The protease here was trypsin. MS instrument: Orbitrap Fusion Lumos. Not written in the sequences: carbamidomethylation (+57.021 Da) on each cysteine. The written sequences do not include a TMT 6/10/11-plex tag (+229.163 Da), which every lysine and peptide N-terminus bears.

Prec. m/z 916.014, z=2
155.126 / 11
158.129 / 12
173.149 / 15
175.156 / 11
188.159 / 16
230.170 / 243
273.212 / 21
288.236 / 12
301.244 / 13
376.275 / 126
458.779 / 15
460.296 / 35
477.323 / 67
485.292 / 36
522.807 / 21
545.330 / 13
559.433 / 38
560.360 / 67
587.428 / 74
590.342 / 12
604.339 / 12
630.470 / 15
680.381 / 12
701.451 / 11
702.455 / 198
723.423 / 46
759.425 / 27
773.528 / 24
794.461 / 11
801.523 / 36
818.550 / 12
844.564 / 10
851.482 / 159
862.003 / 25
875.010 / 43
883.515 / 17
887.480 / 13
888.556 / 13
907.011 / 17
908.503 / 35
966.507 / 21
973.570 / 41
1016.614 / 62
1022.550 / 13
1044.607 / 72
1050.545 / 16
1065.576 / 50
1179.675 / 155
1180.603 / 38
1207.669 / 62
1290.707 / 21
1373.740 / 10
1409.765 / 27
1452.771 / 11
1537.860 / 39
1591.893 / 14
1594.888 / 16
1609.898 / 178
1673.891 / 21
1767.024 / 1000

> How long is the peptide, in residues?
10 residues.

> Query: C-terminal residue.
Lysine, i.e. K.

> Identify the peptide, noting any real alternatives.
KDVDGAYM(ox)TK
Confidence: 0.99
Other candidates: none close

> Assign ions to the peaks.
| m/z | ion |
|---|---|
| 230.170 | cleaved tag |
| 376.275 | y1 |
| 460.296 | y2-NH3 |
| 477.323 | y2 |
| 522.807 | b6^2 |
| 559.433 | a1 |
| 560.360 | y3-CH4SO |
| 587.428 | b1 |
| 604.339 | b7^2 |
| 702.455 | b2 |
| 723.423 | y4-CH4SO |
| 773.528 | a3 |
| 794.461 | y5-CH4SO |
| 801.523 | b3 |
| 851.482 | y6-CH4SO |
| 907.011 | parent-H2O^2 |
| 966.507 | y7-CH4SO |
| 973.570 | b5 |
| 1016.614 | a6 |
| 1044.607 | b6 |
| 1065.576 | y8-CH4SO |
| 1179.675 | a7 |
| 1180.603 | y9-CH4SO |
| 1207.669 | b7 |
| 1290.707 | b8-CH4SO |

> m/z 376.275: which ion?
The ion at m/z 376.275 is y1, corresponding to the last residue (K), charge 1+.